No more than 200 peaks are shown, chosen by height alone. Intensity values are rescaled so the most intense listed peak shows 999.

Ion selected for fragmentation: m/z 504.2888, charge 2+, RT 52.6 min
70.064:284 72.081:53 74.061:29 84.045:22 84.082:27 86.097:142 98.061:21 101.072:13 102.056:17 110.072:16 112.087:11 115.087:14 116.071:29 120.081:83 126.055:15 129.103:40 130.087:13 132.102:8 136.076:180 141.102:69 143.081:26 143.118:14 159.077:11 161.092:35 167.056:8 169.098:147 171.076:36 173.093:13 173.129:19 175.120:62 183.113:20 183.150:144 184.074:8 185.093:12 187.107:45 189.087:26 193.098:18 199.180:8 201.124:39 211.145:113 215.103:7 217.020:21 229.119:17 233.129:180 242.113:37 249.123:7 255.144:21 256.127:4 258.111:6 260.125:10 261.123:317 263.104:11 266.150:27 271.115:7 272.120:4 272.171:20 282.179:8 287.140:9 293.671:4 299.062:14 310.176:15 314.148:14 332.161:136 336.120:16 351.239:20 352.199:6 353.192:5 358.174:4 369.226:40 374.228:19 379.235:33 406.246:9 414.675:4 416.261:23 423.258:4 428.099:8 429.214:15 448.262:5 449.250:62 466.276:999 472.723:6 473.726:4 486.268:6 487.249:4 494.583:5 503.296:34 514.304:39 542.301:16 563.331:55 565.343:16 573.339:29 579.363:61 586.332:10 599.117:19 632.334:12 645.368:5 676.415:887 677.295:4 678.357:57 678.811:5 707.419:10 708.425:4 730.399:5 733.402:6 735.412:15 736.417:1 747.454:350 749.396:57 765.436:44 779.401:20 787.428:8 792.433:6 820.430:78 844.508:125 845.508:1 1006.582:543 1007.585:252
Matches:
* YPAPIPPPR (prob. 0.99)
Formula: C49H74N12O11
Share of listed intensity explained: 66%
Protein's organism: Homo sapiens
Neutral mass: 1006.563 Da
Stretches of unproven order: none
Explained peaks: 466.276 is y4; 676.415 is y6; 747.454 is y7; 261.123 is b2; 70.064 is imm. P; 233.129 is a2; 136.076 is imm. Y; 169.098 is PA internal; 183.150 is PI-CO internal; 86.097 is imm. L/I; 332.161 is b3; 844.508 is y8; 211.145 is PI internal; 141.102 is PA-CO internal; 449.250 is y4-NH3; 175.120 is y1; 579.363 is y5; 369.226 is y3; 514.304 is a5; 379.235 is PAPI internal; 573.339 is PAPIPP internal; 266.150 is PAP internal; 255.144 is y2-NH3; 272.171 is y2; 374.228 is y7 2+; 542.301 is b5; 429.214 is b4; 314.148 is b3-H2O; 112.087 is imm. R-NH3; 352.199 is y3-NH3; 845.508 is y8 13C

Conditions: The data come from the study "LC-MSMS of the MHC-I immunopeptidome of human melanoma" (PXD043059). Origin (species): Homo sapiens. Recorded for this sample: extract: MHC class I immunoprecipitated peptides. The peptides went into the measurement without being digested by a protease. Recorded on orbitrap.